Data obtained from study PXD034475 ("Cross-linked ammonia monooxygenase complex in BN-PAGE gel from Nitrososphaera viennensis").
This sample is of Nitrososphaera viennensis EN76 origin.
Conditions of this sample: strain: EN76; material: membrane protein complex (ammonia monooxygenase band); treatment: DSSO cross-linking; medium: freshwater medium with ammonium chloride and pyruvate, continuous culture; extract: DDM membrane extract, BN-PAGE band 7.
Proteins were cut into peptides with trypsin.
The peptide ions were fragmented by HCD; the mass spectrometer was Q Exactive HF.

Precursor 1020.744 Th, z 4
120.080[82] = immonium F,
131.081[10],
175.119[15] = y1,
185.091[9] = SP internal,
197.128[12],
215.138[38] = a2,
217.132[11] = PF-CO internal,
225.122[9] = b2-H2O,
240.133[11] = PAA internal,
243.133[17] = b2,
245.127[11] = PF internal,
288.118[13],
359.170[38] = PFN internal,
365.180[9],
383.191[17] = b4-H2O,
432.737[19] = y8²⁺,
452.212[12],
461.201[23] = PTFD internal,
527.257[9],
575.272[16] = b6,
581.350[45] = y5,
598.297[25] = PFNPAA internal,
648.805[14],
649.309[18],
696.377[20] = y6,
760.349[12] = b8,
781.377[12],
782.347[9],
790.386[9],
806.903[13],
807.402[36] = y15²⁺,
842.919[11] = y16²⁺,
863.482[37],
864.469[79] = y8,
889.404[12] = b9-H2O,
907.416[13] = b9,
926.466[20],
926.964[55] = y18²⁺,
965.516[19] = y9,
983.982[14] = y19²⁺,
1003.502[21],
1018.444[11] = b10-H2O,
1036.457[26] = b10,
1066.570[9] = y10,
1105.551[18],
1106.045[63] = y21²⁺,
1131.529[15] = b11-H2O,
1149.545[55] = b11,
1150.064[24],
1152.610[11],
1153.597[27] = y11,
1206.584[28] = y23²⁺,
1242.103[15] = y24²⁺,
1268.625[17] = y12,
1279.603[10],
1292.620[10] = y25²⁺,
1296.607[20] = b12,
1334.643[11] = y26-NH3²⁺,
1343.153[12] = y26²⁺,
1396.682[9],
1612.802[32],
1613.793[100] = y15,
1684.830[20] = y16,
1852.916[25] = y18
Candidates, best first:
* EIGTSSGQFELFVTTANSPFNPAAPTFDSTTPAN(deam)AHVVR (prob. 98%)
Formula: C181H271N47O61
Matched intensity: 78%
Backbone bonds with an ion: 24 of 38
Residues the ladder does not order: E1-I2, G3-S6, G7-Q8, N17-S18, P19-F20, P22-A23, P25-F27, P32-A33, A35-V38